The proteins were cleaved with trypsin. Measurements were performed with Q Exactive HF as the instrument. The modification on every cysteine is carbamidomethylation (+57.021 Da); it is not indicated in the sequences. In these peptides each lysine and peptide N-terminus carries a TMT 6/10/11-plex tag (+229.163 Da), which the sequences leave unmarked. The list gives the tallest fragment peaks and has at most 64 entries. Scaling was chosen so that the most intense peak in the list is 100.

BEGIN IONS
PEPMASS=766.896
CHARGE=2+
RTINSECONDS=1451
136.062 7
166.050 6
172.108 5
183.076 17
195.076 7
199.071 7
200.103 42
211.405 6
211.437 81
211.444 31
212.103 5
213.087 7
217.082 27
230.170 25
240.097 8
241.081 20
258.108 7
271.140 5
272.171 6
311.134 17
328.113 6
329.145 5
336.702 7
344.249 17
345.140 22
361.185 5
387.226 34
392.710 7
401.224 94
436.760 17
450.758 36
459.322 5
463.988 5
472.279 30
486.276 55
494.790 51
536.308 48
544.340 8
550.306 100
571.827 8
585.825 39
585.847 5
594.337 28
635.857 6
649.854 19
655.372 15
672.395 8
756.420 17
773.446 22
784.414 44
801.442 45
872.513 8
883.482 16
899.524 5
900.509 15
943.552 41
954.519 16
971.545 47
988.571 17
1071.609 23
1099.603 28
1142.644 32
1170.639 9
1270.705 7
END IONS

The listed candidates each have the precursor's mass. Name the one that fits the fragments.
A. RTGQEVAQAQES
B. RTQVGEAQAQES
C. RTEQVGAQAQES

A, RTGQEVAQAQES. Series b and y, matched ions: 12 for A, 9 for B and 9 for C.

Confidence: confident
Assignments:
m/z 217.082: y2-H2O
m/z 230.170: intact tag
m/z 271.140: int AQA
m/z 311.134: int AQE-H2O
m/z 329.145: int AQE
m/z 345.140: y3-H2O
m/z 450.758: b6^2
m/z 459.322: a2
m/z 486.276: b7^2
m/z 544.340: b3
m/z 550.306: b8^2
m/z 585.825: b9^2
m/z 649.854: b10^2
m/z 655.372: b4-NH3
m/z 672.395: b4
m/z 773.446: a5
m/z 784.414: b5-NH3
m/z 801.442: b5
m/z 872.513: a6
m/z 883.482: b6-NH3
m/z 900.509: b6
m/z 943.552: a7
m/z 954.519: b7-NH3
m/z 971.545: b7
m/z 1071.609: a8
m/z 1099.603: b8
m/z 1142.644: a9
m/z 1170.639: b9